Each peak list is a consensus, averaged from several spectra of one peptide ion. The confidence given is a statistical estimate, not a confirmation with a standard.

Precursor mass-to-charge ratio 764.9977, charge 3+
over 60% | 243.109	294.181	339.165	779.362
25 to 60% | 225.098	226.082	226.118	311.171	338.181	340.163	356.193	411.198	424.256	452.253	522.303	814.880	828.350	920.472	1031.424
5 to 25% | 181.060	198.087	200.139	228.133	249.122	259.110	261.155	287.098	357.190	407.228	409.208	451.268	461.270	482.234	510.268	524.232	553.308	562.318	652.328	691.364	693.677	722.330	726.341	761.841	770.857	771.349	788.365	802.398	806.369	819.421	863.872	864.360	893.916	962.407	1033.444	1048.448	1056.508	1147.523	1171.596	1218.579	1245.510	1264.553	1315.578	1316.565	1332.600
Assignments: internal-NL-CO (200.14), b2-H2O (225.10), b2-NH3 (226.08), internal-PQ (226.12), internal-NL (228.13), b2 (243.11), y2 (294.18), b3-H2O (338.18), b3-NH3 (339.17), internal-PQN (340.16), b3 (356.19), b3 isotope (357.19), y3 (409.21), internal-APQN (411.20), b4-H2O (451.27), b4-NH3 (452.25), internal-PQNAV (510.27), b5-H2O (522.30), y4 (524.23), y5 (652.33), y14-H3PO4(2+) (828.35), y15-H3PO4(2+) (863.87), y15-H3PO4(2+) isotope (864.36), y10-H3PO4 (1245.51)
Possible identities: {"QNLLAPQNAVS(+79.97)S(+79.97)EEKDDFK": "99%"}
Formula: C91H147N25O40P2 | Matched intensity: 51% | Organism: Mus musculus | Residues whose order the peaks leave open: Q1-N2, L4-E14, F18-K19

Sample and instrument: Sample origin: Mus musculus. Fragmentation method: HCD.